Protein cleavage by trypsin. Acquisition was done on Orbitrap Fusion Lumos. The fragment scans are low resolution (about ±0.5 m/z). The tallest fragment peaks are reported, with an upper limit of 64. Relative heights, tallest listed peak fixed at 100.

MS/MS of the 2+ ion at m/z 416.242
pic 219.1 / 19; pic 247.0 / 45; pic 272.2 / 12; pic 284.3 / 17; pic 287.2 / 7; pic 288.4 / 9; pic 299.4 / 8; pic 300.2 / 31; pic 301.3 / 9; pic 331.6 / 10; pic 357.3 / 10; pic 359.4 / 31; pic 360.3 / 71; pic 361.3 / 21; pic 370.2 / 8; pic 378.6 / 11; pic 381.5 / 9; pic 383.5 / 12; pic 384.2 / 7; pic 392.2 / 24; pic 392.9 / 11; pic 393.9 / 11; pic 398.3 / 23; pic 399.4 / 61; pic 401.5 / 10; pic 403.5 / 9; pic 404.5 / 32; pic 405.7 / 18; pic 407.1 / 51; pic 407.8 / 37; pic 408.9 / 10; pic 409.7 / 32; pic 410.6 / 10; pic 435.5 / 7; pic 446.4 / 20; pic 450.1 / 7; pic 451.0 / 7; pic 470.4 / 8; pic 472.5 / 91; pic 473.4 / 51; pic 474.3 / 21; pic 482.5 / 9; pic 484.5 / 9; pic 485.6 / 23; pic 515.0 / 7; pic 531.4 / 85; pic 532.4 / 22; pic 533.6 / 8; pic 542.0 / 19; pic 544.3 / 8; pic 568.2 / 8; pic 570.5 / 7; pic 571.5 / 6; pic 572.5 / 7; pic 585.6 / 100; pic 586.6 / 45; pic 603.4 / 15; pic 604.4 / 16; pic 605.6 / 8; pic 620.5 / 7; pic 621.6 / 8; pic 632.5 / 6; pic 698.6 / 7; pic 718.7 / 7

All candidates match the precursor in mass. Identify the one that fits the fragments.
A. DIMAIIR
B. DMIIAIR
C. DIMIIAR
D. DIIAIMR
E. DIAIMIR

B (DMIIAIR). Matched ions (b and y): 6 for A, 8 for B, 6 for C, 1 for D and 5 for E.

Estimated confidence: 0.90
Fragment assignments:
219.1 a(2)
288.4 y(2)
359.4 y(3)
360.3 b(3)
361.3 b(3) isotope
407.1 p-H2O++
472.5 y(4)
544.3 b(5)
585.6 y(5)
586.6 y(5) isotope